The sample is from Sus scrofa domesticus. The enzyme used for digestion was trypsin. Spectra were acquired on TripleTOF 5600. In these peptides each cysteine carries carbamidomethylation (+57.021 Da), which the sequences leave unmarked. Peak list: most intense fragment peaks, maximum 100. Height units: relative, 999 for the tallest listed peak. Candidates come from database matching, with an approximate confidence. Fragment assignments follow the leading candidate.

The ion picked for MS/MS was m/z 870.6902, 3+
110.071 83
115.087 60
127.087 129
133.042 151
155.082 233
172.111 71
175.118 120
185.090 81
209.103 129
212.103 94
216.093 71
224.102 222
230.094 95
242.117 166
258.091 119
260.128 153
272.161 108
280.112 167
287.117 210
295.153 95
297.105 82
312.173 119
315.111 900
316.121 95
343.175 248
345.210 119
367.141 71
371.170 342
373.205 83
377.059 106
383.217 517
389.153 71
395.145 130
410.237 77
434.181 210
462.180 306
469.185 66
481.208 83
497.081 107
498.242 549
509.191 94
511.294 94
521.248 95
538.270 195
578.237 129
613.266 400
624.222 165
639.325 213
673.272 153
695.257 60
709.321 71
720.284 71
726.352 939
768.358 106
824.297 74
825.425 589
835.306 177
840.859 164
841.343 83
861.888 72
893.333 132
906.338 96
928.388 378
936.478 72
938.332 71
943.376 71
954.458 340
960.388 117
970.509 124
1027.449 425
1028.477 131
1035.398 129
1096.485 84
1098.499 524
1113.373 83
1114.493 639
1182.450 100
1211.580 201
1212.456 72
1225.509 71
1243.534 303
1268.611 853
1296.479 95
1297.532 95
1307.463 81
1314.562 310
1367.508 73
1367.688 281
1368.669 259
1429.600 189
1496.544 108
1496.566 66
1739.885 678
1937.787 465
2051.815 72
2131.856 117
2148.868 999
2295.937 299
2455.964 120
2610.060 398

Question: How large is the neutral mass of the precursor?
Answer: Applying (m/z − 1.00728) × 3 yields 2609.049 Da.

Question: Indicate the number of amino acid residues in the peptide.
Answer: It contains 22 residues.

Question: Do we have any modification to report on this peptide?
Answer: No modifications to list.

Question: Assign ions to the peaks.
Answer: y1 +R (175.118) | y2 +H (312.173) | y3 +A (383.217) | y4 +D (498.242) | y5 +D (613.266) | y6 +I (726.352) | y7 +V (825.425) | y8 +E (954.458) | y9 +C (1114.493) | y10 +E (1243.534) | y11 +A (1314.562) | y12 +D (1429.600) | y14^2 +HN (840.859) | y16 +PC (1937.787) | y17 +N (2051.815) | y18 +P (2148.868) | y19 +F (2295.937) | y20 +C (2455.964) | b2 +GP (155.082) | b3 +C (315.111) | b4 +F (462.180) | b6 +PN (673.272) | b11 (1296.479) | b12 +A (1367.508) | b13 +E (1496.566) | b15^2 +CE (893.333) | y2-NH3 (295.153) | y4-NH3 (481.208) | y6-NH3 (709.321) | y9-H2O (1096.485) | y10-H2O (1225.509) | y11-NH3 (1297.532) | y16-H2O^2 (960.388) | y18-NH3 (2131.856) | b3-H2O (297.105) | a2 (127.087) | a3 (287.117) | a4 (434.181) | p (2610.060) | internal AH (209.103) | internal PN (212.103) | internal PC-CO (230.094) | internal PC (258.091) | internal PCH (395.145) | internal PNPC (469.185) | internal NPCH (509.191) | internal PCHND (624.222) | internal PCHNDA (695.257) | internal PNPCHN (720.284) | immonium H (110.071) | immonium C(cam) (133.042)

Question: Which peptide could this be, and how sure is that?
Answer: GPCFPNPCHNDAECEVIDDAHR
Probability correct: 99%
Competing matches: none found

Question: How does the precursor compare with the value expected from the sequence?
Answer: Computed m/z 870.6900, giving +0.2 ppm error.

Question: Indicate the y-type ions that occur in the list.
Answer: y1, y2, y3, y4, y5, y6, y7, y8, y9, y10, y11, y12, y14, y16, y17, y18, y19 and y20.

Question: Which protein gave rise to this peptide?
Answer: Lactadherin (MFGE8, P79385), residues 46 to 67; it is shared, with other genes numbering 5.